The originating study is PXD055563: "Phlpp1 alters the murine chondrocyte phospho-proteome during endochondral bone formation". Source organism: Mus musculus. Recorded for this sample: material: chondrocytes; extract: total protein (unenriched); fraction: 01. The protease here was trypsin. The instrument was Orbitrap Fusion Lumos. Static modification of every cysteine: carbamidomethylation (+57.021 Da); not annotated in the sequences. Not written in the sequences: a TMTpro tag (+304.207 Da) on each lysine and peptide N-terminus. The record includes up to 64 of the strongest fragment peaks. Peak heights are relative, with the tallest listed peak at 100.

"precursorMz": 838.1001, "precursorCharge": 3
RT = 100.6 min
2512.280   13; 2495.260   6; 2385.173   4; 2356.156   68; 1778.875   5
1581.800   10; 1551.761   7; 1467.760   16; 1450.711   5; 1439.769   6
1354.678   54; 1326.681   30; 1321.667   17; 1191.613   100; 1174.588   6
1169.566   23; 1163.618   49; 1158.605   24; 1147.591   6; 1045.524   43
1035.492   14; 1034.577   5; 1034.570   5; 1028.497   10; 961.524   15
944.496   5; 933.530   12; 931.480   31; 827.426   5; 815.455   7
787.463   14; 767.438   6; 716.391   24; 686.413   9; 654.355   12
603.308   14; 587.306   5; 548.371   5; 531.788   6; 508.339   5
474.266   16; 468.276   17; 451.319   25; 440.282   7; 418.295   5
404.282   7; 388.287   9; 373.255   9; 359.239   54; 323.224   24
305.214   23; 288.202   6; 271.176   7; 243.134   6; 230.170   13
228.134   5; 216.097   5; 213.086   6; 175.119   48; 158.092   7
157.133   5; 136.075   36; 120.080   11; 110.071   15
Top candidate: RLEEETEYLNSQLEDAIR (99%)
Molecular formula: C101[13C]7H175N27[15N]2O39 | Error: +0.3 ppm | Explained intensity: 69% | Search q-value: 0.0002 | Observed mass: 2511.278 Da | Order taken from the database: R1-E5, S11-Q12
Peak labels: immonium Y at 136.075; y1-NH3+ at 158.092; y1+ at 175.119; internal SQ at 216.097; internal LN at 228.134; internal LE at 243.134; y2-NH3+ at 271.176; y2+ at 288.202; intact tag at 305.214; y3+ at 359.239; y4+ at 474.266; b6++ at 531.788; b7-H2O++ at 587.306; y5+ at 603.308; b3-NH3+ at 686.413; y6+ at 716.391; b4-NH3+ at 815.455; y7-NH3+ at 827.426; y8+ at 931.480; a5+ at 933.530; b5-NH3+ at 944.496; b5+ at 961.524; y9-NH3+ at 1028.497; y9+ at 1045.524; y10+ at 1158.605; a7+ at 1163.618; b7-NH3+ at 1174.588; b7+ at 1191.613; y11+ at 1321.667; a8+ at 1326.681; b8+ at 1354.678; a9+ at 1439.769; y12+ at 1450.711; b9+ at 1467.760; y13+ at 1551.761; b10+ at 1581.800; b12-H2O+ at 1778.875; precursor+ at 2512.280